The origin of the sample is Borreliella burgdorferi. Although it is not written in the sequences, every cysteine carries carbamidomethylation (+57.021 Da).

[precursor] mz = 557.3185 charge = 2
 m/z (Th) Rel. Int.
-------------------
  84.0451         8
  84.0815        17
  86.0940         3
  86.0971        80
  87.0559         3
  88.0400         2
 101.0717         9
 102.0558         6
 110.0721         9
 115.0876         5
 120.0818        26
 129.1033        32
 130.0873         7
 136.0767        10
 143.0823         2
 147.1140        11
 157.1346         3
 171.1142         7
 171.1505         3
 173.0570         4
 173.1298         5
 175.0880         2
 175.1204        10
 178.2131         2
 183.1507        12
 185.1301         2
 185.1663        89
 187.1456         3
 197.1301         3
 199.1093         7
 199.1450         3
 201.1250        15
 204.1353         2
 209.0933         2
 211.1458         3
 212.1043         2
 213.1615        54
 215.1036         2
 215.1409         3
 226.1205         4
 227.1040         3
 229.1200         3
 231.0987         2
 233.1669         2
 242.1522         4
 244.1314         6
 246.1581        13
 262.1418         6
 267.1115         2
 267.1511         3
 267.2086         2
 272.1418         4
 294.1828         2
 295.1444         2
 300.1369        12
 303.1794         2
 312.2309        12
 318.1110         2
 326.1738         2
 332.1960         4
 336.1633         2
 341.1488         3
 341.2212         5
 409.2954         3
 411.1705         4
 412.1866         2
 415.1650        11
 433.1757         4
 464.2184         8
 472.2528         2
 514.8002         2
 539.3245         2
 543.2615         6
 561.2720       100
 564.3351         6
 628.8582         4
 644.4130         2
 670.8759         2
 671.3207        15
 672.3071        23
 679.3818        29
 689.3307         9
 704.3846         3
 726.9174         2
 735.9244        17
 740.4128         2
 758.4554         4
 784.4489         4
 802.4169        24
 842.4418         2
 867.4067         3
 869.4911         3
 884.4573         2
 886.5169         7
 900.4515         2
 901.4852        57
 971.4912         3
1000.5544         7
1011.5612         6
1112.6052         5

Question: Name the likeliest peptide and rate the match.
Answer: {"LVVIQPW[+15.9949]DK": "99%"}

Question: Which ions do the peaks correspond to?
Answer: 84.05 Imm-Q-NH3 | 84.08 Imm-K-NH3 | 86.10 Imm-L/I | 88.04 Imm-D | 101.07 Imm-Q | 129.10 y1-H2O+ | 130.09 y1-NH3+ | 147.11 y1+ | 171.15 VV-CO internal | 185.17 a2+ | 199.15 VV internal | 213.16 b2+ | 226.12 QP internal | 242.15 IQ internal | 244.13 y2-H2O+ | 262.14 y2+ | 272.14 PW[+15.9949]-CO internal | 300.14 PW[+15.9949] internal | 312.23 b3+ | 318.11 W[+15.9949]D internal | 336.16 y5-H2O++ | 341.22 VIQ internal | 415.17 PW[+15.9949]D internal | 464.22 y3+ | 543.26 y4-H2O+ | 561.27 y4+ | 671.32 y5-H2O+ | 672.31 y5-NH3+ | 689.33 y5+ | 802.42 y6+ | 884.46 y7-NH3+ | 901.49 y7+ | 1000.55 y8+

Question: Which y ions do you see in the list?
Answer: y1, y2, y3, y4, y5, y6, y7 and y8.

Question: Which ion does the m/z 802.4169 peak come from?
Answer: It is y6+ at m/z 802.4169: the last 6 residues (IQPWDK), charge 1+.

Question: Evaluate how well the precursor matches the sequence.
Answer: Theoretical m/z 557.3188; mass error -0.5 ppm.

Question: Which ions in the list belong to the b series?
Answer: b2 and b3.